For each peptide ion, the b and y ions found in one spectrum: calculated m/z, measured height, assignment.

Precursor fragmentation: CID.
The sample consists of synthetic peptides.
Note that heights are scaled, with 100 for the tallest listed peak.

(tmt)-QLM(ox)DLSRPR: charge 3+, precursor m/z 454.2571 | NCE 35
175.1190 2 y1+
272.1717 4 y2+
314.6981 100 y5++
358.2288 2 b1+
372.2116 3 y6++
428.2728 7 y3+
471.3128 6 b2+
502.2713 2 y8++
515.3049 3 y4+
545.2999 5 b7++
593.8262 4 b8++
733.3752 21 b4+
743.4158 1 y6+

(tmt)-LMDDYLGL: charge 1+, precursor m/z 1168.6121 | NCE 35
343.2543 2 b1+
474.2948 6 b2+
589.3217 36 b3+
695.3246 1 y6+
704.3486 100 b4+
826.3651 4 y7+
867.4120 55 b5+
980.4960 88 b6+
1037.5175 55 b7+

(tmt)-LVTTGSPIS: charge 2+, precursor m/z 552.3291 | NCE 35
316.1867 50 y3+
403.2187 2 y4+
442.3227 11 b2+
460.2402 5 y5+
561.2878 7 y6+
644.4180 9 b4+
662.3356 9 y7+
701.4395 5 b5+
788.4716 100 b6+

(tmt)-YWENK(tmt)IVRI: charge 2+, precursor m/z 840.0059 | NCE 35
288.2030 2 y2+
387.2714 4 y3+
393.2336 16 b1+
429.3103 3 y5++
486.3318 7 y6++
500.3555 4 y4+
550.8531 6 y7++
579.3129 13 b2+
590.3318 17 b5++
643.8928 9 y8++
646.8738 19 b6++
696.4080 25 b7++
708.3555 35 b3+
774.4586 100 b8++
822.3984 34 b4+
857.6134 6 y5+
971.6563 30 y6+
1100.6989 13 y7+
1179.6562 7 b5+
1286.7782 29 y8+
1292.7404 6 b6+
1391.8087 10 b7+

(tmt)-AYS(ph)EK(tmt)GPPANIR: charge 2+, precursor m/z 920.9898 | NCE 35
288.2030 7 y2+
301.2073 11 b1+
402.2459 10 y3+
464.2707 16 b2+
473.2831 68 y4+
541.3376 16 y8++
570.3358 10 y5+
587.7991 5 b6++
605.8589 9 y9++
631.2690 1 b3+
636.3255 1 b7++
667.3886 100 y6+
684.8519 2 b8++
689.3581 13 y10++
720.3704 11 b9++
724.4100 79 y7+
760.3116 15 b4+
770.8898 13 y11++
777.3919 11 b10++
833.9340 14 b11++
1081.6680 63 y8+
1117.5695 30 b5+
1174.5909 46 b6+
1210.7106 51 y9+
1271.6437 2 b7+
1368.6965 2 b8+
1377.7089 4 y10+
1439.7336 3 b9+
1540.7722 6 y11+
1553.7765 3 b10+
1666.8606 9 b11+

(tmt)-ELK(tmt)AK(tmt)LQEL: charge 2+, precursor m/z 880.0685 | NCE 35
359.2128 6 b1+
472.2969 4 b2+
629.4285 33 b5++
644.4236 6 y7++
685.9706 27 b6++
700.9657 35 y8++
749.9998 47 b7++
814.5211 100 b8++
829.5547 15 b3+
859.5450 10 y5+
900.5919 6 b4+
930.5822 13 y6+
1257.8497 2 b5+
1287.8401 5 y7+
1370.9338 2 b6+
1400.9241 5 y8+